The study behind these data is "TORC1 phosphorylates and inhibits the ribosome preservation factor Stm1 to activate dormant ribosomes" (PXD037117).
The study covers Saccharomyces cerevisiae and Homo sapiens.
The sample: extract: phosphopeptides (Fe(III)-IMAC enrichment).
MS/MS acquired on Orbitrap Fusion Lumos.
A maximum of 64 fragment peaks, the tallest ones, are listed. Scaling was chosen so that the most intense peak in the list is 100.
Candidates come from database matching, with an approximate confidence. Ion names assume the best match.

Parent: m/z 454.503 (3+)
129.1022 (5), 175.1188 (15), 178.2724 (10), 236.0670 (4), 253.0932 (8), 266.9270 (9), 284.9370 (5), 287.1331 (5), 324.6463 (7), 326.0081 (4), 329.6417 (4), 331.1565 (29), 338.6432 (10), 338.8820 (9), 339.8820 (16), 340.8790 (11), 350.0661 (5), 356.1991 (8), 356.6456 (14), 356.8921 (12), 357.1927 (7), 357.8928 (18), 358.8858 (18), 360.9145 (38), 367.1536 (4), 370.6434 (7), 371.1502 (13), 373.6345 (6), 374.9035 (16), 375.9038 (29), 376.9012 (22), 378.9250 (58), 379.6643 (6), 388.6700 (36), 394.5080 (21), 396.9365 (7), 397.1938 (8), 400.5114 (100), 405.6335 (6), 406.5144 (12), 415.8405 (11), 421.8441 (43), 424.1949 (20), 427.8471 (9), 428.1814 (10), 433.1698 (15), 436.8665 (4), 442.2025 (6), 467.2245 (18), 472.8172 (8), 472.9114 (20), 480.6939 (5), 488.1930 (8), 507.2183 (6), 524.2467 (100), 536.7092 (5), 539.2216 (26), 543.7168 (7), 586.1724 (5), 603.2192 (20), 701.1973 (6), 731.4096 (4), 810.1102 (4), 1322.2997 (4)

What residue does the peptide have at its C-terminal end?
The residue is arginine (R).

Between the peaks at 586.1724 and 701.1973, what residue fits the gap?
A residue mass of 115.0269, that of aspartate (D), matches the observed gap of 115.0249.

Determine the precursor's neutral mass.
Mass (neutral) 1360.487 Da, computed as (m/z − 1.00728) × 3.

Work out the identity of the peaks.
175.12 -> y1, 287.13 -> y2-NH3, 331.16 -> y5(2+), 370.64 -> b6-H3PO4(2+), 379.66 -> y6-H2O(2+), 388.67 -> y6(2+), 421.84 -> parent-H3PO4(3+), 433.17 -> parent-CH4SO(3+), 467.22 -> y3, 488.19 -> b4-H3PO4, 507.22 -> y4-NH3, 524.25 -> y4, 586.17 -> b4, 701.20 -> b5

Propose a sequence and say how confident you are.
- RM[+15.9949]S[+79.9663]DDHGYER [0.98]

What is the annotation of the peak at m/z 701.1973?
m/z 701.1973 represents b5, namely the first 5 residues (RMSDD), charge 1+.

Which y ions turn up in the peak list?
y1, y3, y4, y5 and y6.

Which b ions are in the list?
b4 and b5.